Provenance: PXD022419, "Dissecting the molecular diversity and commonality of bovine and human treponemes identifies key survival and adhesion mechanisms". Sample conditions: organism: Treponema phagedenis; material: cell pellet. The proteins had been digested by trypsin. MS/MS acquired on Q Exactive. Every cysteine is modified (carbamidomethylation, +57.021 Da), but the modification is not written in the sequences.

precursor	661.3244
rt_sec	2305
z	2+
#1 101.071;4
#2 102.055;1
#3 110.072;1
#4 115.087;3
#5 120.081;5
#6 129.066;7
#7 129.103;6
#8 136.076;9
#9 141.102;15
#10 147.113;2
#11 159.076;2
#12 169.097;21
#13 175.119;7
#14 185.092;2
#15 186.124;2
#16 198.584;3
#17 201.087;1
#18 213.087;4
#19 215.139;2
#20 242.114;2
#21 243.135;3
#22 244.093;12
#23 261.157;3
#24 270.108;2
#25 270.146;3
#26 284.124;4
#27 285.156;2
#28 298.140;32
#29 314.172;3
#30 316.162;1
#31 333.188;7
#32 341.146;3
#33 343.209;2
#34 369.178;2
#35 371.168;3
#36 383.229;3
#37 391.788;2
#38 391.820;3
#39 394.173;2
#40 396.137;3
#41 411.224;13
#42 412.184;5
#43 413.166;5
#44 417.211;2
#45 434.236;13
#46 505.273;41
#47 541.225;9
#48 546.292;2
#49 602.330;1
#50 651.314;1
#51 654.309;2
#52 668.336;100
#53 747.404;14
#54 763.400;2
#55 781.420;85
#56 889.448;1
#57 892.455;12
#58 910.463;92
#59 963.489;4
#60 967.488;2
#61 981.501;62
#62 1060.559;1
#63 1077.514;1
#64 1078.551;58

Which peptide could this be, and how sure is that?
AGDPAELYATSAR
Conf.: very high

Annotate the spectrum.
101.071: a2
102.055: imm. E
129.066: b2
136.076: imm. Y
141.102: int. PA-28
159.076: int. SA
169.097: int. PA
175.119: y1
185.092: int. DP-28
201.087: int. AE
213.087: int. DP
215.139: int. EL-28
243.135: int. EL
244.093: b3
270.108: int. GDP
284.124: int. DPA
298.140: int. PAE
314.172: int. AEL
316.162: y3-17
333.188: y3
341.146: b4
394.173: b5-18
411.224: int. PAEL
412.184: b5
413.166: int. DPAE
417.211: y4-17
434.236: y4
505.273: y5
541.225: b6
651.314: y6-17
654.309: b7
668.336: y6
781.420: y7
892.455: y8-18
910.463: y8
963.489: y9-18
981.501: y9
1078.551: y10

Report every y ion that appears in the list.
y1, y3, y4, y5, y6, y7, y8, y9 and y10.

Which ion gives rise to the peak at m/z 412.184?
The ion at m/z 412.184 is b5, corresponding to the first 5 residues (AGDPA), charge 1+.

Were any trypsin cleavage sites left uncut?
There are none.

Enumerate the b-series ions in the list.
b2, b3, b4, b5, b6 and b7.